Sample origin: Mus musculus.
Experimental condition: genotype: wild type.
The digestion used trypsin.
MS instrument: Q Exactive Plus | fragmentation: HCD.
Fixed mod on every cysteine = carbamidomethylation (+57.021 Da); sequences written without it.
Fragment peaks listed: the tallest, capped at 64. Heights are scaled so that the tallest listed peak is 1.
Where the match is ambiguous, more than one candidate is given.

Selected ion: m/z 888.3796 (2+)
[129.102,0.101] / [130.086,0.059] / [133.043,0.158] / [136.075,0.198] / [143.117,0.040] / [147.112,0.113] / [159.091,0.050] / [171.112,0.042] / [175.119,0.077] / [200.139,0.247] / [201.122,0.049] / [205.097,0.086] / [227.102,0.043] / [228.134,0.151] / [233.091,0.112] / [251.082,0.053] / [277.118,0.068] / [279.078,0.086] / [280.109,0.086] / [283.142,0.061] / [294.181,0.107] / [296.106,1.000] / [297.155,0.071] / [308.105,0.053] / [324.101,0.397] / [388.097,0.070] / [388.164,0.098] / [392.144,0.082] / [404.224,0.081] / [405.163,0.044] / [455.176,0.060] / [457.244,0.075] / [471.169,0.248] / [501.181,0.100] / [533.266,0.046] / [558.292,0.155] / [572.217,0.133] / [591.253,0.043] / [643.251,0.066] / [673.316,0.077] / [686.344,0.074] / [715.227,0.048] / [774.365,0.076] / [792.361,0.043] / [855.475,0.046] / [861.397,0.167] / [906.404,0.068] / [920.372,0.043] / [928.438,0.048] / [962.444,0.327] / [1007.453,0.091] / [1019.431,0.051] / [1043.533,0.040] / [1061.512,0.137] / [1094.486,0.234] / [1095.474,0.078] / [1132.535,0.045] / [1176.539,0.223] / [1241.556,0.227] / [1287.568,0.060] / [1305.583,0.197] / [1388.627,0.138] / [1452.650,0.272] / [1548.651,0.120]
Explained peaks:
147.112  y1
294.181  y2
457.244  y3
558.292  y4
673.316  y5
774.365  y6
861.397  y7
962.444  y8
1061.512  y9
1176.539  y10
1305.583  y11
1452.650  y12
324.101  b2
471.169  b3
129.102  y1-H2O
130.086  y1-NH3
1287.568  y11-H2O
133.043  a1
296.106  a2
201.122  int VT
277.118  int FE
392.144  int FED
405.163  int TSTD
136.075  imm(Y)
Proposed sequence: CYFEDVTSTDTYFK (high, 99%)
Modified residues: only the fixed ones | Calculated mass: 1774.7396 Da | Mass error: +2.8 ppm | Cleavages seen: 12 of 13 | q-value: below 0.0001 | From protein: Synaptic vesicle glycoprotein 2B (Sv2b, Q8BG39) | Location: 477-490 | Protein's organism: Mus musculus | Order not shown by the fragments: C1-Y2
Likely interfering peptide: NICFFSTNCVEGTAR, charge 2, m/z 888.40; its peaks: y1 175.119, b2 228.134, b3 388.164, y4 404.224, y5 533.266, y7 792.361, y8 906.404, y9 1007.453, y10 1094.486, y11 1241.556, y12 1388.627, y13 1548.651